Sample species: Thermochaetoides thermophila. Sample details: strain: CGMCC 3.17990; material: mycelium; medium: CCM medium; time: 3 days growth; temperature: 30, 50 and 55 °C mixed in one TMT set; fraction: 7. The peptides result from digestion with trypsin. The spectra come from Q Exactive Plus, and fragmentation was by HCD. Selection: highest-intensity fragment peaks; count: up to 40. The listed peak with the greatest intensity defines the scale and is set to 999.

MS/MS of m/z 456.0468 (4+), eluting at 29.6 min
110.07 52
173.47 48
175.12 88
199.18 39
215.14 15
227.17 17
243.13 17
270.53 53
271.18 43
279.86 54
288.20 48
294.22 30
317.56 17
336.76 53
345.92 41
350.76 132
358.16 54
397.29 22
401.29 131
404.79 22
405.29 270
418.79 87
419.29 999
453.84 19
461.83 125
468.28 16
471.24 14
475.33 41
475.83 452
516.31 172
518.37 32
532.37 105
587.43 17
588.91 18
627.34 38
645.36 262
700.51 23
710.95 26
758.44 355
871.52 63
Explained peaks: b3^2+ = 419.29, b4^2+ = 475.83, y6 = 758.44, y5 = 645.36, y4 = 516.31, b2^2+ = 350.76, y3 = 401.29, b5^2+ = 532.37, y1 = 175.12, y7 = 871.52, b3^3+ = 279.86, int LED = 358.16, immonium H = 110.07, y2 = 288.20, y2-NH3 = 271.18, int LI-CO = 199.18, y5-H2O = 627.34, b1^2+ = 294.22, b8^2+ = 710.95, b2 = 700.51, b6^2+ = 588.91, int LI = 227.17, b1 = 587.43, b4^3+ = 317.56, int LE = 243.13, int LE-CO = 215.14, int ILED = 471.24
Interpretation: (+229.16)-K(+229.16)LHLILEDIIR - 99%
Modifications: a TMT 6/10/11-plex tag on the N-terminus and a TMT 6/10/11-plex tag on K1
Calculated mass: 1820.1653 Da
Precursor mass error: -4.0 ppm
Matched intensity: 80%
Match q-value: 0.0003
Taxon: Chaetomium thermophilum
Precursor neutral mass: 1820.158 Da